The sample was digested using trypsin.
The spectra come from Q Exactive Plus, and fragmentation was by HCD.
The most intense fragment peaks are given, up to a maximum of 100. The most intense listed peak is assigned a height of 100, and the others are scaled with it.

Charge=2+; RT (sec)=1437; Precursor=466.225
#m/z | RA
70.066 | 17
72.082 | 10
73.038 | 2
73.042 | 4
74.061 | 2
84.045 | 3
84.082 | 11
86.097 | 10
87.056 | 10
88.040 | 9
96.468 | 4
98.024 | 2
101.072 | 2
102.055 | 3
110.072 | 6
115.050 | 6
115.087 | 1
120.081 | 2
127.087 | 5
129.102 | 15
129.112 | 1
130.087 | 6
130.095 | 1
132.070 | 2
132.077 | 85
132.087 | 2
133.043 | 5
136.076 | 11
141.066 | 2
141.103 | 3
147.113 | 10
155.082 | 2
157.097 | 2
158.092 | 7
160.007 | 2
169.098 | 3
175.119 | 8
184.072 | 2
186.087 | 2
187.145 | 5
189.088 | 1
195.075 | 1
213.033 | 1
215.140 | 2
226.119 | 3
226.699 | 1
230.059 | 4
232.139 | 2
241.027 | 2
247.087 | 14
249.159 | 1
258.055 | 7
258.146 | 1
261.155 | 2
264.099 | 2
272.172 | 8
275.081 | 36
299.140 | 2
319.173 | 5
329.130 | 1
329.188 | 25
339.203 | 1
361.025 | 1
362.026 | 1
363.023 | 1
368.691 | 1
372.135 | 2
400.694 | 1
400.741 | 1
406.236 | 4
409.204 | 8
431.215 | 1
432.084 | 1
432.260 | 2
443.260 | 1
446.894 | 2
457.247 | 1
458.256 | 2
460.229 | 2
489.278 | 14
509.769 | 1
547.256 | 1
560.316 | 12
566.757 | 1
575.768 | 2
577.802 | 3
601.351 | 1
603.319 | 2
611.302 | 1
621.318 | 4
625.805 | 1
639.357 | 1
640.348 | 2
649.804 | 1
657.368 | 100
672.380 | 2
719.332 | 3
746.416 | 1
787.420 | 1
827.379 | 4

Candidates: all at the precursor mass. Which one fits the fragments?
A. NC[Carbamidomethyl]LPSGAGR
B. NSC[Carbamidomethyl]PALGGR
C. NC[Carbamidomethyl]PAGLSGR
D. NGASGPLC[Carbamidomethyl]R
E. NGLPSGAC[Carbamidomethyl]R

Chosen: C (NC[Carbamidomethyl]PAGLSGR). Series b and y, matched ions: 6 for A, 3 for B, 11 for C, 2 for D and 2 for E.

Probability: 0.99
Marked peaks: 175.119 (y1) | 232.139 (y2) | 319.173 (y3) | 432.260 (y4) | 489.278 (y5) | 560.316 (y6) | 657.368 (y7) | 329.188 (y7 2+) | 409.204 (y8 2+) | 275.081 (b2) | 372.135 (b3) | 158.092 (y1-NH3) | 639.357 (y7-H2O) | 640.348 (y7-NH3) | 400.694 (y8-NH3 2+) | 258.055 (b2-NH3) | 87.056 (a1) | 247.087 (a2) | 141.103 (internal PA-CO) | 169.098 (internal PA) | 226.119 (internal PAG) | 258.146 (internal GLS) | 329.130 (internal C[Carbamidomethyl]PA) | 339.203 (internal PAGL) | 70.066 (immonium P) | 86.097 (immonium L/I) | 133.043 (immonium C(cam))